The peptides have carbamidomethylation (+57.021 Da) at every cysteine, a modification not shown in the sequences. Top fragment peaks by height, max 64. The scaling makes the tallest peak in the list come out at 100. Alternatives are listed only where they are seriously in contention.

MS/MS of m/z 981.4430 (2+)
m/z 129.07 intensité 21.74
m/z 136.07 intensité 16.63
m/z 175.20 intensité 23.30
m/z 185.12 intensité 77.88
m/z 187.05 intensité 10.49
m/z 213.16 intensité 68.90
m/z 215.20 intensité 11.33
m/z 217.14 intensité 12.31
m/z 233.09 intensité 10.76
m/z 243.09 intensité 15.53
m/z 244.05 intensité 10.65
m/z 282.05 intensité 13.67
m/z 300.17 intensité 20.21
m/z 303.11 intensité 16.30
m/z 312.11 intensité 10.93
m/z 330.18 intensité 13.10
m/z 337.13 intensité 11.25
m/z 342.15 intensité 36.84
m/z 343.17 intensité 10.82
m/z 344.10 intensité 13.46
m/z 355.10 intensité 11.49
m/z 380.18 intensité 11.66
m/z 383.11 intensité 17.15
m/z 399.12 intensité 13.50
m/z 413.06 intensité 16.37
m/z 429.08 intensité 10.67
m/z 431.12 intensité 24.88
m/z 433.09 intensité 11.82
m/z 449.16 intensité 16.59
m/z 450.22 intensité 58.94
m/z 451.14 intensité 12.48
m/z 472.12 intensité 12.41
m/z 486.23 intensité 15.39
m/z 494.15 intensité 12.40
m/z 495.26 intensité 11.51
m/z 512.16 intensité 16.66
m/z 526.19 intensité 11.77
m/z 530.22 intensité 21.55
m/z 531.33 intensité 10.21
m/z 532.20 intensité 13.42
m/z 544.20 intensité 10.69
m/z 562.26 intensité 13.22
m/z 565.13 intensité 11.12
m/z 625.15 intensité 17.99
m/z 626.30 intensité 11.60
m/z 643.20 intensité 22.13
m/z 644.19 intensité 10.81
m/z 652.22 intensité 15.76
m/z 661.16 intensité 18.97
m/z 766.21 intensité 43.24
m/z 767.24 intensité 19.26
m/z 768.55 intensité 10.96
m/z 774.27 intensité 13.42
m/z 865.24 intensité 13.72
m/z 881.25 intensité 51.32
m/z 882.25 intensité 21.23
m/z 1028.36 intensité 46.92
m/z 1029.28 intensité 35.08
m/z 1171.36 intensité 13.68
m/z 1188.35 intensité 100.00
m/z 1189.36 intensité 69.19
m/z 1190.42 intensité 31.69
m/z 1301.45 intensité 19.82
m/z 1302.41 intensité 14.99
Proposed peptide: VLESTMICFDNSDFQR (99%)
PTMs: only the fixed ones
Molecular formula: C83H128N22O29S2
Precursor error: +2.8 ppm
Explained intensity: 64%
Cleavages seen: 14 of 15
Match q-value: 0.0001
Organism: Drosophila melanogaster
Precursor neutral mass: 1960.871 Da
Residues the ladder does not order: V1-L2
Matched peaks: 175.20 (y1), 185.12 (a2), 213.16 (b2), 303.11 (y2), 342.15 (b3), 429.08 (b4), 433.09 (y3-NH3), 450.22 (y3), 451.14 (y3 isotope), 512.16 (b5-H2O), 530.22 (b5), 531.33 (b5 isotope), 565.13 (y4), 643.20 (b6-H2O), 644.19 (b6-H2O isotope), 652.22 (y5), 661.16 (b6), 766.21 (y6), 767.24 (y6 isotope), 774.27 (b7), 881.25 (y7), 882.25 (y7 isotope), 1028.36 (y8), 1029.28 (y8 isotope), 1171.36 (y9-NH3), 1188.35 (y9), 1189.36 (y9 isotope), 1301.45 (y10), 1302.41 (y10 isotope)

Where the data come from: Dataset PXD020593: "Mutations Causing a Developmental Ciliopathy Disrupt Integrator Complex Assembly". Organisms in this study: Drosophila melanogaster and Homo sapiens. Protein cleavage by trypsin. Instrument of acquisition: Orbitrap Fusion. Low-resolution MS/MS; allow 0.5 m/z on fragment masses.